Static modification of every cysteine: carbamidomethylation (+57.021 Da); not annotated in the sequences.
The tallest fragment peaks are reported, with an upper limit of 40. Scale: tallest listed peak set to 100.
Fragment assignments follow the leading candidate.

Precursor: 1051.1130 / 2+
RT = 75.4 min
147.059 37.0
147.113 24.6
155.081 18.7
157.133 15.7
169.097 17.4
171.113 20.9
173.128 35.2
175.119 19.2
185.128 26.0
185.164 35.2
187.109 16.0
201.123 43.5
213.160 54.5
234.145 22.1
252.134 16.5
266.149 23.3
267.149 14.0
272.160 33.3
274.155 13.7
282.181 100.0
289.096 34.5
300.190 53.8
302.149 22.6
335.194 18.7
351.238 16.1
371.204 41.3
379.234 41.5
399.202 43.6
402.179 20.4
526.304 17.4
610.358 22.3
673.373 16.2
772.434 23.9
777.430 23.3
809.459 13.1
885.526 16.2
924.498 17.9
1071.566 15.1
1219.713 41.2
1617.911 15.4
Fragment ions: 147.113: y1 +K, 234.145: y2 +S, 335.194: y3 +T, 1219.713: y11, 610.358: y11²⁺, 1617.911: y15, 809.459: y15²⁺, 213.160: b2 +IV, 300.190: b3 +S, 282.181: b3-H2O, 185.164: a2, 252.134: internal PPG, 266.149: internal APP, 272.160: internal SIA, 302.149: internal PGF, 379.234: internal IAPP, 399.202: internal PPGF, 526.304: internal PPAIF, 673.373: internal PPAIFF
Potential peptides: {"IVSIAPPGFPPAIFFVLTSK": "high"}
Modifications: none | Chemical formula: C105H161N21O24 | Calculated mass: 2100.2023 Da | Mass error: +4.3 ppm

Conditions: Digested with trypsin. Precursor fragmentation: HCD.